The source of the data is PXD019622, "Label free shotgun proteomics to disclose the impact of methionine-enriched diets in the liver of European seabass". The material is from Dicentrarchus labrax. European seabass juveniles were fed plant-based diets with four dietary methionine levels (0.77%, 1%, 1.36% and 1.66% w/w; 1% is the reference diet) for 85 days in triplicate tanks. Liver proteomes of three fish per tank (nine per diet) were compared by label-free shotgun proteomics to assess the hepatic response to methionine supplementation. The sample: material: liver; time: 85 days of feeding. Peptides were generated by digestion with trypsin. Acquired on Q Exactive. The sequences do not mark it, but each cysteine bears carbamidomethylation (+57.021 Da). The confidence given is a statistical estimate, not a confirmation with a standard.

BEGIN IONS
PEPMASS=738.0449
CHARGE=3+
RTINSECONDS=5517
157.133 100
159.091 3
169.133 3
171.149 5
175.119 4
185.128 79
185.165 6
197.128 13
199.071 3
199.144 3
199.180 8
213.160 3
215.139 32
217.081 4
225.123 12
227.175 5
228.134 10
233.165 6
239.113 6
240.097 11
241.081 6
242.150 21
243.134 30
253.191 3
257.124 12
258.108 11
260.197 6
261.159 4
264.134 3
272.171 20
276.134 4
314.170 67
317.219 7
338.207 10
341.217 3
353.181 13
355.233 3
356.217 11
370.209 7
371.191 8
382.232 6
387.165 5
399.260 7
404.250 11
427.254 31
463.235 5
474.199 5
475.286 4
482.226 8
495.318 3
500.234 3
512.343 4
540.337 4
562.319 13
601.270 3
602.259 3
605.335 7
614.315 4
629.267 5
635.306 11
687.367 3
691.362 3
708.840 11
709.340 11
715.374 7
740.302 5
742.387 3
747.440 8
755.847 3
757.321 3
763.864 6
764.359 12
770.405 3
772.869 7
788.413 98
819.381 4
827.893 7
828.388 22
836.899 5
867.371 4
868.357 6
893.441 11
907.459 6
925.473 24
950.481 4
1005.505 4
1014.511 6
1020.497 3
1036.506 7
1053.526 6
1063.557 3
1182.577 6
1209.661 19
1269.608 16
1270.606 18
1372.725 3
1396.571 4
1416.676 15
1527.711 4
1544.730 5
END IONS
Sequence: AIELLQQFSEQHPESASGIK
ID confidence: 0.99
Modifications: none; Formula: C97H154N26O33; Calculated mass: 2211.1172 Da; Precursor error: -1.9 ppm; Bond coverage: 17 of 19; Species: Dicentrarchus labrax; Order not fixed by the main ion series: A1-I2, I19-K20
Peak identities: 157.133 [a2], 185.128 [b2], 199.071 [int(SE-H2O)], 199.180 [int(LL-CO)], 215.139 [int(IE-CO)], 217.081 [int(SE)], 225.123 [int(IE-H2O)], 227.175 [int(LL)], 240.097 [int(EQ-H2O)], 242.150 [int(LQ)], 243.134 [int(IE)], 257.124 [int(QQ)], 258.108 [int(EQ)], 260.197 [y2], 276.134 [int(QF)], 314.170 [b3], 317.219 [y3], 338.207 [int(IEL-H2O)], 355.233 [int(LLQ)], 356.217 [int(IEL)], 370.209 [int(LQQ)], 399.260 [a4], 404.250 [y4], 427.254 [b4], 463.235 [y9^2], 475.286 [y5], 512.343 [a5], 540.337 [b5], 562.319 [y6], 635.306 [y12^2], 691.362 [y7], 708.840 [y13^2], 709.340 [y13^2 iso1], 763.864 [y14-H2O^2], 764.359 [y14-NH3^2], 770.405 [y8-H2O], 772.869 [y14^2], 788.413 [y8], 827.893 [y15-H2O^2], 828.388 [y15-NH3^2], 836.899 [y15^2], 893.441 [y16^2], 907.459 [y9-H2O], 925.473 [y9], 1005.505 [y18-H2O^2], 1014.511 [y18^2], 1036.506 [y10-NH3], 1053.526 [y10], 1182.577 [y11], 1269.608 [y12], 1270.606 [y12 iso1], 1416.676 [y13], 1527.711 [y14-NH3], 1544.730 [y14]